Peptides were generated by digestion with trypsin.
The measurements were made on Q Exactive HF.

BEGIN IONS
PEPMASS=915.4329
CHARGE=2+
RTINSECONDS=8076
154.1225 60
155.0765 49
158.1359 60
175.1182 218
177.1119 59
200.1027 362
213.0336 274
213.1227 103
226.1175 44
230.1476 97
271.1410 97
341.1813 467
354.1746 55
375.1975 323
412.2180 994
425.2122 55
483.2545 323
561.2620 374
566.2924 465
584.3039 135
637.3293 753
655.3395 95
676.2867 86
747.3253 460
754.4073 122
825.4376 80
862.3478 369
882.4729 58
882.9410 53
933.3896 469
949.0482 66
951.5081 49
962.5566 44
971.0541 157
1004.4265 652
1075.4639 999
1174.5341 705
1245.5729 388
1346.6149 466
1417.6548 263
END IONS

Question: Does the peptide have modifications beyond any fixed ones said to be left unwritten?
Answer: No, there is none to report.

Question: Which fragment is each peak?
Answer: y1 at 175.1182, int(AQ) at 200.1027, int(AAQ) at 271.1410, y3 at 375.1975, y5 at 561.2620, y6 at 676.2867, y7 at 747.3253, y8 at 862.3478, y9 at 933.3896, y10 at 1004.4265, y11 at 1075.4639, y12 at 1174.5341, y13 at 1245.5729, y14 at 1346.6149, y15 at 1417.6548

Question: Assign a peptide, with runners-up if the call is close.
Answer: AAAQAATAVAAADADADAER (prob. 0.99)

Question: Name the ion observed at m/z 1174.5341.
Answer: The ion y12 accounts for m/z 1174.5341: the last 12 residues (VAAADADADAER), charge 1+.